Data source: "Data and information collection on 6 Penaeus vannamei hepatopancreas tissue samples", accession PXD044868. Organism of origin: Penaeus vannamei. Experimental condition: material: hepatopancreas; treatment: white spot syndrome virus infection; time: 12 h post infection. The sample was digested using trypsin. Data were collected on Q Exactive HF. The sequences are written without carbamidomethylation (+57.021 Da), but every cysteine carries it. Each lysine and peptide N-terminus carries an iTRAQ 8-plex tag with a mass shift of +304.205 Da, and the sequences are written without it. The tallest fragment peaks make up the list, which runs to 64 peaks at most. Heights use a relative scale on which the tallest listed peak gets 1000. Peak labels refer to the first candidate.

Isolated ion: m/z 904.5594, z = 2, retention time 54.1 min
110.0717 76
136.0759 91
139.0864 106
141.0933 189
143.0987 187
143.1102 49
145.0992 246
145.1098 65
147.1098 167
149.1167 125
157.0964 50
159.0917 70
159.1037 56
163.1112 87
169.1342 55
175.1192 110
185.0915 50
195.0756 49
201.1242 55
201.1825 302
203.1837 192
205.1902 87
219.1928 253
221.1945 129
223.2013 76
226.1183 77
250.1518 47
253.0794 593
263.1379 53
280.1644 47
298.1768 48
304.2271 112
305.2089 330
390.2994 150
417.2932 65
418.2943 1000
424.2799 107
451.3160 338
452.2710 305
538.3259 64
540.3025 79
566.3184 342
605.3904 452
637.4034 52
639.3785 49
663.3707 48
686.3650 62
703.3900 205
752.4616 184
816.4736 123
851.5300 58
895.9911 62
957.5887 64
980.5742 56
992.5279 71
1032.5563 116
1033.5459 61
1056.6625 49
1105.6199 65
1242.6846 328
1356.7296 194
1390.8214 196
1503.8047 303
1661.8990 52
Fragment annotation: 280.16: PSI-H2O internal | 298.18: PSI internal | 390.30: a1+ | 418.29: b1+ | 451.32: y1+ | 538.33: y7-H2O++ | 540.30: PSIIE internal | 605.39: y3+ | 752.46: y4+ | 851.53: y5+ | 957.59: b6+ | 980.57: y6+ | 1056.66: b7+ | 1390.82: y10+
Potential peptides:
1. LPSIIEVFPGK	secure
Calculated monoisotopic mass: 1807.1069 Da
Share of listed intensity explained: 29%
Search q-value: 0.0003
Measured neutral mass: 1807.104 Da
Order taken from the database: P2-I5, P9-G10